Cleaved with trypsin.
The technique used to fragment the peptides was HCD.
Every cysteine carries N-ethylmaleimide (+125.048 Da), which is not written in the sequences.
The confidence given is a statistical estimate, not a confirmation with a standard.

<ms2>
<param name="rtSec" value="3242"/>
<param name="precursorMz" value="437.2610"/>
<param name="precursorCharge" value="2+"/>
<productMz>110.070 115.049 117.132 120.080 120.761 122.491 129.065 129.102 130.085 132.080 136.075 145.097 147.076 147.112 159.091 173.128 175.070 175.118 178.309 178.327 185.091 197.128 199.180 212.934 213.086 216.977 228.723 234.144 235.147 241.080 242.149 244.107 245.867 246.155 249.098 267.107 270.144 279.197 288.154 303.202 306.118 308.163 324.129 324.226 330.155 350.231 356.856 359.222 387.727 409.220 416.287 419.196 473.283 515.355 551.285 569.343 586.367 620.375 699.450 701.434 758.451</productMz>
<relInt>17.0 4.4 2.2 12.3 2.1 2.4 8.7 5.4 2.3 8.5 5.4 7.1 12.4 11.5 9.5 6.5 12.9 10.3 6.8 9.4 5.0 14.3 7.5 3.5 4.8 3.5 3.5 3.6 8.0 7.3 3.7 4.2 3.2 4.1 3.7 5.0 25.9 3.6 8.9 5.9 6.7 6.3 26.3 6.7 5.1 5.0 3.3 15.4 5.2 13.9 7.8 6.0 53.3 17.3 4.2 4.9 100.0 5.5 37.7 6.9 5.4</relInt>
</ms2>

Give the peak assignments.
147.08 = a2 | 175.07 = b2 | 175.12 = y1 | 270.14 = b3-18 | 288.15 = b3 | 350.23 = y6(2+) | 473.28 = y4 | 569.34 = y5-17 | 586.37 = y5 | 699.45 = y6

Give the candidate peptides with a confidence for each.
SSILNALR - 0.85
Likely co-fragmented peptide: GGGWVLGVK, charge 2, m/z 436.75; its peaks: 115.05 = b2 | 147.11 = y1 | 303.20 = y3 | 416.29 = y4 | 515.36 = y5 | 701.43 = y6 | 758.45 = y7